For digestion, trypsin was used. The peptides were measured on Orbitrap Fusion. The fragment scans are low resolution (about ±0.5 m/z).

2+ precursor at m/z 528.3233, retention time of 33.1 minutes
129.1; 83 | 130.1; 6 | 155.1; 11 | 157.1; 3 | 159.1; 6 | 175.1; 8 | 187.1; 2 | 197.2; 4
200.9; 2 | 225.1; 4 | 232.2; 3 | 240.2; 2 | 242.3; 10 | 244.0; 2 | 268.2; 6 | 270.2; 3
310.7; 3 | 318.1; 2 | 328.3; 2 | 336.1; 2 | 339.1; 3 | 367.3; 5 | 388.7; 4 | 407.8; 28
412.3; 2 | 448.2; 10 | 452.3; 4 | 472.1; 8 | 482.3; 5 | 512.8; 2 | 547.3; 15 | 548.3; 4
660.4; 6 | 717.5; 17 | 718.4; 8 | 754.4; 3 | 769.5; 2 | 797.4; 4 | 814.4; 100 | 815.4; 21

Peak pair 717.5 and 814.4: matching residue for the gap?
They sit 96.9 apart, and that matches proline (P) (residue mass 97.1).

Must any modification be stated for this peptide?
Yes. Modification(s): carbamidomethylation on C8.

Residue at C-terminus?
Arginine, R.

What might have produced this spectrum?
LKPGIVLC(cam)R
ID confidence: 0.99

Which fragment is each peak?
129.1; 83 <unknown> | 130.1; 6 <unknown> | 155.1; 11 <unknown> | 157.1; 3 <y1-H2O> | 159.1; 6 <unknown> | 175.1; 8 <y1> | 187.1; 2 <unknown> | 197.2; 4 <unknown>
200.9; 2 <unknown> | 225.1; 4 <b2-NH3> | 232.2; 3 <unknown> | 240.2; 2 <unknown> | 242.3; 10 <b2> | 244.0; 2 <unknown> | 268.2; 6 <unknown> | 270.2; 3 <unknown>
310.7; 3 <unknown> | 318.1; 2 <y2-NH3> | 328.3; 2 <unknown> | 336.1; 2 <unknown> | 339.1; 3 <b3> | 367.3; 5 <unknown> | 388.7; 4 <unknown> | 407.8; 28 <y7++>
412.3; 2 <unknown> | 448.2; 10 <y3> | 452.3; 4 <unknown> | 472.1; 8 <y8++> | 482.3; 5 <unknown> | 512.8; 2 <unknown> | 547.3; 15 <y4> | 548.3; 4 <y4 13C>
660.4; 6 <y5> | 717.5; 17 <y6> | 718.4; 8 <y6 13C> | 754.4; 3 <unknown> | 769.5; 2 <unknown> | 797.4; 4 <y7-NH3> | 814.4; 100 <y7> | 815.4; 21 <y7 13C>